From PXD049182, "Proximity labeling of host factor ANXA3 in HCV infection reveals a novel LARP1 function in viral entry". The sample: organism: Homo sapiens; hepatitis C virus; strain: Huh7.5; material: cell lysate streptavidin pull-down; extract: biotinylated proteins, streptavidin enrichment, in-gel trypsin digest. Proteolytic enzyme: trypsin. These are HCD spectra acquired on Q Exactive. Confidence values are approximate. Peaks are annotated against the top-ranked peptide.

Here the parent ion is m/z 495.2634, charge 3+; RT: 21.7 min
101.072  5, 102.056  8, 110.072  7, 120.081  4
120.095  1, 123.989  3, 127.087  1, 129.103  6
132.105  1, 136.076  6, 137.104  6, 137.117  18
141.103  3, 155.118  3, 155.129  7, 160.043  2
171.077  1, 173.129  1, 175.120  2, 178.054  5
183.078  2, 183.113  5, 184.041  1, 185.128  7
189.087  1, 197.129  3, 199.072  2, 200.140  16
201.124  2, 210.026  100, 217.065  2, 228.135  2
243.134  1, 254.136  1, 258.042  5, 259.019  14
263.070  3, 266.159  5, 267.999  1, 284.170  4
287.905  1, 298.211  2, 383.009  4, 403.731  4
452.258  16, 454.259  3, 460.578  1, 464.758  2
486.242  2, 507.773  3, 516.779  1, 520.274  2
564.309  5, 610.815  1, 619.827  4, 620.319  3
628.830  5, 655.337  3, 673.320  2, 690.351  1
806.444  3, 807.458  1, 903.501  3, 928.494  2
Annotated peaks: 101.07 (Imm-Q), 102.06 (Imm-E), 110.07 (Imm-H), 137.12 (y1-H2O), 155.13 (y1), 200.14 (a2), 228.14 (b2), 266.16 (y2-H2O), 284.17 (y2), 464.76 (y7^2), 520.27 (y8-NH3^2), 564.31 (y9^2), 619.83 (y10-H2O^2), 620.32 (y10-NH3^2), 628.83 (y10^2), 655.34 (y5), 928.49 (y7)
Proposed peptide: NLEAQHK(+8.01)ELEEK(+8.01)
Confidence: secure, 99%
Modified residues: a heavy SILAC label on K7 and a heavy SILAC label on K12
Elemental formula: C50[13C]12H102N14[15N]4O23
Theoretical neutral mass: 1482.7649 Da
Intensity explained: 28%
From protein: Septin-7 (SEPTIN7, Q16181)
Residues: 389-400
Observed mass: 1482.768 Da
Order taken from the database: N1-L2, A4-Q5, H6-K7, E8-E10